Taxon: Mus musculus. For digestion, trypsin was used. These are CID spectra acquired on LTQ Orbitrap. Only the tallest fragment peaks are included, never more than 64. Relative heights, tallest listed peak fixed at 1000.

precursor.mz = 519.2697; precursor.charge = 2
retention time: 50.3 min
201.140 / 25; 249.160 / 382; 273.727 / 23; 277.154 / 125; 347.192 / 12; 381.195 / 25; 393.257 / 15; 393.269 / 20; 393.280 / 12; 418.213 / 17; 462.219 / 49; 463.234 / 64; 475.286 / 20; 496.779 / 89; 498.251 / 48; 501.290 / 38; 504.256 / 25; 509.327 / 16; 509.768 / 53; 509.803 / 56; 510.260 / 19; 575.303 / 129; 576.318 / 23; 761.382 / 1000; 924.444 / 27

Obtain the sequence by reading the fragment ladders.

Precursor m/z 519.2697, charge 2+, neutral mass 1036.525 Da.

y ions: C-terminus first, starting mass water plus a proton (19.018):
y? 347.192: +328.174 = an unread stretch
y? 462.219: +115.027 = D
y? 575.303: +113.084 = L/I
y? 761.382: +186.079 = W
y? 924.444: +163.062 = Y
Taking the last y ion from MH+ leaves 113.09 = L/I

The b series is read from the N-terminus and starts from a proton (1.007):
b2 277.154: +276.147 = a gap consistent with L/I + Y
b3 463.234: +186.080 = W
b4 576.318: +113.084 = L/I

Partial sequence: LYWLD{328.174}. L = Leu or Ile.

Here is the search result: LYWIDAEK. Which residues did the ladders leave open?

328.174 Da is AEK, whose residues add up to 328.175.
The whole peptide comes to 1036.523 Da, against 1036.525 measured.

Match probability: 0.99
Labelled peaks:
347.19,y3+
462.22,y4+
575.30,y5+
761.38,y6+
381.20,y6++
924.44,y7+
277.15,b2+
463.23,b3+
576.32,b4+
249.16,a2+
510.26,parent-H2O++